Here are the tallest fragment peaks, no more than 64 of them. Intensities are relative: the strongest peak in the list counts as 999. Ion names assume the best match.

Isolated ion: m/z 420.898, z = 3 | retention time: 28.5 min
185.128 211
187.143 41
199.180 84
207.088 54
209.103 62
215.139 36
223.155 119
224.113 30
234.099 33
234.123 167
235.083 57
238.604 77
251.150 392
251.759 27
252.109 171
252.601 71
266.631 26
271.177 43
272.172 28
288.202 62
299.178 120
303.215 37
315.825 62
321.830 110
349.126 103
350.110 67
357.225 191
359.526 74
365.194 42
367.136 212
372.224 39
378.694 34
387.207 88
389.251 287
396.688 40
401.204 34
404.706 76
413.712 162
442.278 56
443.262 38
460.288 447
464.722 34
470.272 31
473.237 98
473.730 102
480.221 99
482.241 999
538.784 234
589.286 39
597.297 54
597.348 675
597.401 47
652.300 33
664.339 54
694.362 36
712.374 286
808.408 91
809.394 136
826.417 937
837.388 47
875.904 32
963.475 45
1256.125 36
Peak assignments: 288.202 (y2 +LR); 389.251 (y3 +T); 460.288 (y4 +A); 597.348 (y5 +H); 299.178 (y5(2+)); 712.374 (y6 +D); 826.417 (y7 +N); 413.712 (y7(2+)); 963.475 (y8 +H); 482.241 (y8(2+)); 321.830 (y8(3+)); 538.784 (y9(2+) +I); 359.526 (y9(3+)); 185.128 (b2 +AI); 664.339 (b6); 401.204 (b7(2+) +H); 271.177 (y2-NH3); 372.224 (y3-NH3); 442.278 (y4-H2O); 443.262 (y4-NH3); 694.362 (y6-H2O); 808.408 (y7-H2O); 809.394 (y7-NH3); 404.706 (y7-H2O(2+)); 473.237 (y8-H2O(2+)); 473.730 (y8-NH3(2+)); 187.143 (internal-TL-CO); 209.103 (internal-HA); 215.139 (internal-TL); 223.155 (internal-IH-CO); 224.113 (internal-HN-CO); 251.150 (internal-IH); 252.109 (internal-HN); 365.194 (internal-IHN); 367.136 (internal-HND); 480.221 (internal-IHND)
Leading candidate: AIIHNDHATLR (prob. 99%)
Modified residues: none
Intensity explained: 81%
Cleavages seen: 8 of 10
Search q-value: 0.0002
Order not fixed by the main ion series: A1-I2, L10-R11

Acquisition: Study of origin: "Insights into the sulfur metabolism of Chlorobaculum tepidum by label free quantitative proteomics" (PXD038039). Taxon: Chlorobaculum tepidum TLS. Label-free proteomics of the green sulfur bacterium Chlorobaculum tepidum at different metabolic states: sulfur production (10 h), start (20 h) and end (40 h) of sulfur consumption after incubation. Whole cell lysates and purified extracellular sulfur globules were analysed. The digesting enzyme was trypsin. Precursors were fragmented using HCD.